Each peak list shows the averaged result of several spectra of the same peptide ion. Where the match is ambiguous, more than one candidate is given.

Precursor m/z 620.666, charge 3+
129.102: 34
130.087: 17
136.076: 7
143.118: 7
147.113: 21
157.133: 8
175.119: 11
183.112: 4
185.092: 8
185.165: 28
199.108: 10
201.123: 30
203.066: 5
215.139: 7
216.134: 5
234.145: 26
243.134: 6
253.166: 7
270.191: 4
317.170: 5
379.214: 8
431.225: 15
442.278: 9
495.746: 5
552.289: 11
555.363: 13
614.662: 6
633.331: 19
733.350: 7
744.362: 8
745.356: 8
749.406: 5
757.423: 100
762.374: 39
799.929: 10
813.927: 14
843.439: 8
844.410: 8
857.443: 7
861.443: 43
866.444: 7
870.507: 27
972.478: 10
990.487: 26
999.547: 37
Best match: LRTAISDLEVENRESK
How sure: very strong
Calculated monoisotopic mass: 1858.9749 Da; Taxon: Escherichia coli; Stretches of unproven order: L1-R2, T3-A4, S6-D7, N12-R13
Annotated peaks:
129.102: 34 y1-H2O
130.087: 17 y1-NH3
136.076: 7 none
143.118: 7 none
147.113: 21 y1
157.133: 8 none
175.119: 11 none
183.112: 4 int(IS-H2O)
185.092: 8 none
185.165: 28 none
199.108: 10 none
201.123: 30 int(IS)
203.066: 5 int(SD)
215.139: 7 int(LE-CO)
216.134: 5 y2-H2O
234.145: 26 y2
243.134: 6 int(LE)
253.166: 7 b2-NH3
270.191: 4 b2
317.170: 5 y5²⁺
379.214: 8 b7²⁺
431.225: 15 y7²⁺
442.278: 9 b4
495.746: 5 y8²⁺
552.289: 11 y9²⁺
555.363: 13 b5
614.662: 6 p-H2O³⁺
633.331: 19 y5
733.350: 7 none
744.362: 8 y6-H2O
745.356: 8 none
749.406: 5 b13²⁺
757.423: 100 b7
762.374: 39 y6
799.929: 10 none
813.927: 14 b14²⁺
843.439: 8 y7-H2O
844.410: 8 y7-NH3
857.443: 7 b15²⁺
861.443: 43 y7
866.444: 7 none
870.507: 27 b8
972.478: 10 y8-H2O
990.487: 26 y8
999.547: 37 b9

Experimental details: Origin (species): Escherichia coli. The technique used to fragment the peptides was HCD.